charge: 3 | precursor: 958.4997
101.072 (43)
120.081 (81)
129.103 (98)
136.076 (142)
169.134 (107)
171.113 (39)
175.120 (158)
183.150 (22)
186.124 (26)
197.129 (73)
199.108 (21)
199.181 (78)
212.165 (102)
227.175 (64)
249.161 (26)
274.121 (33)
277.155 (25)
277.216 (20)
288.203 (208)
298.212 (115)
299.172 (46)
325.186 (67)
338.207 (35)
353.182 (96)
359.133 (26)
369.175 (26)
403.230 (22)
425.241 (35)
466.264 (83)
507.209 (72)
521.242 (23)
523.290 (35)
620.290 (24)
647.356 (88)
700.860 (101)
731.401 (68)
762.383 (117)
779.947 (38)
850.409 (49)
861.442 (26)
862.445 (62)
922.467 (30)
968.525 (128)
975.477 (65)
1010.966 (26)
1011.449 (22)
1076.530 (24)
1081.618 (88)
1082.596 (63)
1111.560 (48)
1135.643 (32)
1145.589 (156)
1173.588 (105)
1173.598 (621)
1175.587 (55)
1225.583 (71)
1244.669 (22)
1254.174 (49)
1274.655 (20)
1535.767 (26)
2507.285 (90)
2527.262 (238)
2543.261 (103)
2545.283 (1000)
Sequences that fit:
  LKEMGNPVVIYLDDLPTNVDIMDLR, 99%
Monoisotopic mass: 2872.4715 Da
Mass error: +2.0 ppm
Share of listed intensity explained: 30%
Backbone bonds with an ion: 11 of 24
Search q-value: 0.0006
Organism: Trypanosoma brucei
Labelled peaks:
| m/z | ion |
|---|---|
| 175.120 | y1 |
| 288.203 | y2 |
| 403.230 | y3 |
| 647.356 | y5 |
| 762.383 | y6 |
| 861.442 | y7 |
| 1076.530 | y9 |
| 1173.598 | y10 |
| 968.525 | b9 |
| 1081.618 | b10 |
| 1244.669 | b11 |
| 507.209 | YLDD internal |
| 136.076 | immonium Y |

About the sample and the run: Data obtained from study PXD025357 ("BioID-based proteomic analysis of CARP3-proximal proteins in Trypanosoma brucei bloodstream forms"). The sample material stems from Trypanosoma brucei. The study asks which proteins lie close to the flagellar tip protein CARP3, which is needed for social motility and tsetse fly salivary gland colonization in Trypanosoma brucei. Recorded for this sample: material: cells; time: bloodstream form. Cleaved with trypsin. These spectra were measured on Q Exactive. Fragment peaks have been charge-reduced to 1+ wherever their charge could be determined.